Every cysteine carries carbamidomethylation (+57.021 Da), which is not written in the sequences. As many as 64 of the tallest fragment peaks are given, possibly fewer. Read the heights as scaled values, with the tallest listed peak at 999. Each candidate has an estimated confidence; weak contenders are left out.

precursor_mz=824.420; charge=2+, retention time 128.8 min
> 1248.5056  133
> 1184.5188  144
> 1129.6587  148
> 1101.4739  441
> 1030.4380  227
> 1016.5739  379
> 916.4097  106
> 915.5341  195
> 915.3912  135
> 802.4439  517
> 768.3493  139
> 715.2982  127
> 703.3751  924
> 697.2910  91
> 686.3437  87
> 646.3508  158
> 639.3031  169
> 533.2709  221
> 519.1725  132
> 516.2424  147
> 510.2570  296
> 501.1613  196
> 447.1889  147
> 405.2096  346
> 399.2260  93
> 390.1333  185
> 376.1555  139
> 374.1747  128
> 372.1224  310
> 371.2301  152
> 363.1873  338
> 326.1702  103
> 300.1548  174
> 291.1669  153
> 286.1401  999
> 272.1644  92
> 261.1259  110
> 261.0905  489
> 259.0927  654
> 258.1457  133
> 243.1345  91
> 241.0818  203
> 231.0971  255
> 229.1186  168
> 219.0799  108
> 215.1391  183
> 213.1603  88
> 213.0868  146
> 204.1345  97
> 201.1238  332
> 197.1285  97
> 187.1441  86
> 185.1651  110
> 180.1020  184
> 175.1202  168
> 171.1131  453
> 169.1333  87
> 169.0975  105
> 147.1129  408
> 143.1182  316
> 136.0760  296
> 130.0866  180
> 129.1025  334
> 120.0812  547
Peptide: EEMELTLVGLQNSGK (confidence 99%)
Molecular formula: C69H118N18O26S
Theoretical neutral mass: 1646.8185 Da
Explained intensity: 52%
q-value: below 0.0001
From protein: ADP-ribosylation factor-like protein 8B (arl-8, G5EDC6)
Location: 19-33
Measured neutral mass: 1646.825 Da
What each peak is:
| m/z | ion |
|---|---|
| 703.3751 | y7 |
| 259.0927 | b2 |
| 802.4439 | y8 |
| 261.0905 | int. EM |
| 147.1129 | y1 |
| 1016.5739 | y10 |
| 405.2096 | y4 |
| 129.1025 | y1-H2O |
| 372.1224 | b3-H2O |
| 231.0971 | a2 |
| 533.2709 | y5 |
| 241.0818 | b2-H2O |
| 501.1613 | b4-H2O |
| 915.5341 | y9 |
| 390.1333 | b3 |
| 215.1391 | int. LT |
| 130.0866 | y1-NH3 |
| 646.3508 | y6 |
| 291.1669 | y3 |
| 371.2301 | int. TLVG |
| 1129.6587 | y11 |
| 516.2424 | y5-NH3 |
| 519.1725 | b4 |
| 374.1747 | int. MEL |
| 715.2982 | b6-H2O |
| 185.1651 | int. LV-CO |
| 197.1285 | int. LT-H2O |
| 204.1345 | y2 |
| 243.1345 | int. EL |
| 213.1603 | int. LV |
| 686.3437 | y7-NH3 |
| 187.1441 | int. LT-CO |
Apparently also in the isolation window: VADLM(ox)ADFEEFSEK, charge 2, m/z 823.87; its peaks: b2 171.1131, b3 286.1401, y3 363.1873, b4 399.2260, y4 510.2570, y5 639.3031, y8 1030.4380, y9 1101.4739, y10 1248.5056

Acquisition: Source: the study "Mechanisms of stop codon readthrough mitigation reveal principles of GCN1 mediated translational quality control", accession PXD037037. The study's record names Caenorhabditis elegans and Homo sapiens. Digestion enzyme: trypsin. Note that the data were acquired on Q Exactive HF with HCD fragmentation.